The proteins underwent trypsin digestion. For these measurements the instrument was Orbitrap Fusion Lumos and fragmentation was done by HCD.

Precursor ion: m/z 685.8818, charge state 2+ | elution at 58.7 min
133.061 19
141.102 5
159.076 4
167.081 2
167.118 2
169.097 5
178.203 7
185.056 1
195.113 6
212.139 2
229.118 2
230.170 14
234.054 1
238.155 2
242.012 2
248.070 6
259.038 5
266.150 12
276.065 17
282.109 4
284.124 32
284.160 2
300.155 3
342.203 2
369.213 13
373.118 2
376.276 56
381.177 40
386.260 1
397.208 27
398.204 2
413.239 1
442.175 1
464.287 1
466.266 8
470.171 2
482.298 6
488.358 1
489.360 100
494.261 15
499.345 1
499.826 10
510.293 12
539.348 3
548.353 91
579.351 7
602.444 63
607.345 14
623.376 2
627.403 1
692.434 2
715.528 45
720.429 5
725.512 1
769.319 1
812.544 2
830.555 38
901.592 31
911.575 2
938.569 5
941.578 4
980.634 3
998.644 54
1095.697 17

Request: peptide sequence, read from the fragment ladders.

Precursor (2+) at m/z 685.8818: neutral mass 1369.749 Da.

Stepping through the y ions from the C-terminus, beginning from water plus a proton (19.018):
y1 376.276: +357.258 = K(+229.16)
y2 489.360: +113.084 = L/I
y3 602.444: +113.084 = L/I
y4 715.528: +113.084 = L/I
y5 830.555: +115.027 = D
y6 901.592: +71.037 = A
y7 998.644: +97.052 = P
y8 1095.697: +97.053 = P
From the last y ion to the intact peptide (MH+): 275.06 = a gap (could be C(+57.02) + D, in either order)

b series, read from the N-terminus, starting from a proton (1.007):
b2 276.065: +275.058 = a gap (could be C(+57.02) + D, in either order)
b3 373.118: +97.053 = P
b4 470.171: +97.053 = P
b? 769.319: +299.148 = a gap (could be L/I + W, in either order)
The gap from the last b ion to the whole peptide (MH+, less water) is 583.43, which corresponds to residues not identified by this step

From these steps alone: [275.058 Da]PPADLLLK(+229.16). I and L are not distinguished.

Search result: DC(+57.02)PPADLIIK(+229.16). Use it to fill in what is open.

DC(+57.02) weighs 275.058, for the gap of 275.058.
The whole peptide comes to 1369.748 Da, against 1369.749 measured.

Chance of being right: 99%
Matched peaks:
y2	489.360
y8^2	548.353
y3	602.444
y1	376.276
y7	998.644
y4	715.528
int PPAD	381.177
y5	830.555
int PAD	284.124
y6	901.592
int PADL	397.208
b2	276.065
y8	1095.697
int PPADL	494.261
int PPADLI	607.345
cleaved tag	230.170
int PPA	266.150
int PADLI	510.293
y7^2	499.826
a2	248.070
int PP	195.113
int PA	169.097
int PA-CO	141.102
y8-H2O^2	539.348
int ADL	300.155
y7-H2O	980.634
b3	373.118
int PADLII	623.376
int PP-CO	167.118
int DLI	342.203
int DL	229.118
y5-H2O	812.544
b4	470.171
a4	442.175
int ADLI	413.239
b7	769.319